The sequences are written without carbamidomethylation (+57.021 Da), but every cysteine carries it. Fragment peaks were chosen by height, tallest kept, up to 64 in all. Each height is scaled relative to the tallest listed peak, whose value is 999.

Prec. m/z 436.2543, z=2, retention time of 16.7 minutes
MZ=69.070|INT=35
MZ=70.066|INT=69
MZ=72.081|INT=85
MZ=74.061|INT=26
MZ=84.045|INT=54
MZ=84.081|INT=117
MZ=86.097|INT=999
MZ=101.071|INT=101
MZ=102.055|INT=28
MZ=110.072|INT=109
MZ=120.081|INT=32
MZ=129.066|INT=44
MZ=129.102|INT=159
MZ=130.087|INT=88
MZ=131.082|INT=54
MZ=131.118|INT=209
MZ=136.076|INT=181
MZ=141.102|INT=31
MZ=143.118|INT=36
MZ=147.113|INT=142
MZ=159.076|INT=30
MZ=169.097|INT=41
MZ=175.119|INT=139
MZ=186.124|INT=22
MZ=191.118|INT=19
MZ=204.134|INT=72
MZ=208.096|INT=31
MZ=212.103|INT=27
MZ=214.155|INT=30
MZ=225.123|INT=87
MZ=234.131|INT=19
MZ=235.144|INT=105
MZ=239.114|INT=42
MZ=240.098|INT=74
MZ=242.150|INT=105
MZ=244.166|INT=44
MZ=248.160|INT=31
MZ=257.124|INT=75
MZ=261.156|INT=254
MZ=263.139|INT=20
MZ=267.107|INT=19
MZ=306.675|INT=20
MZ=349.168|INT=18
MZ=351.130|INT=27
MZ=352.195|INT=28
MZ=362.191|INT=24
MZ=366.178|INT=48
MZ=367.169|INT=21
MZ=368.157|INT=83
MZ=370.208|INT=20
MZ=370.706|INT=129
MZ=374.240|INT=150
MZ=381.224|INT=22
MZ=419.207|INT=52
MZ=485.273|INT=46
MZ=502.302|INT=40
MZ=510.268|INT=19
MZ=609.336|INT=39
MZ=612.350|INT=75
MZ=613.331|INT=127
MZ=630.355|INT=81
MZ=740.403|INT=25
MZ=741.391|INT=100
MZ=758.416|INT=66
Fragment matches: 147.113 -> y1 +K; 204.134 -> y2 +G; 261.156 -> y3 +G; 374.240 -> y4 +I; 502.302 -> y5 +Q; 630.355 -> y6 +Q; 758.416 -> y7 +Q; 242.150 -> b2 +IQ; 370.208 -> b3 +Q; 129.102 -> y1-H2O; 130.087 -> y1-NH3; 186.124 -> y2-H2O; 485.273 -> y5-NH3; 613.331 -> y6-NH3; 741.391 -> y7-NH3; 225.123 -> b2-NH3; 352.195 -> b3-H2O; 214.155 -> a2; 257.124 -> internal QQ; 84.045 -> imm Q-NH3; 84.081 -> imm K-NH3; 86.097 -> imm L/I; 101.071 -> imm Q
Sequence: IQQQIGGK
How sure: 99%
Next best: n/a
Modifications: none
Molecular formula: C37H66N12O12
Monoisotopic mass: 870.4923 Da
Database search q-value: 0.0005
Protein's organism: Caenorhabditis elegans
Neutral mass: 870.494 Da

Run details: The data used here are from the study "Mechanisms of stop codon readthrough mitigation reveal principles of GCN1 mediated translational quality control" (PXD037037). Species in the dataset: Caenorhabditis elegans and Homo sapiens. Digestion: trypsin. How were the spectra acquired? On Q Exactive HF, using HCD.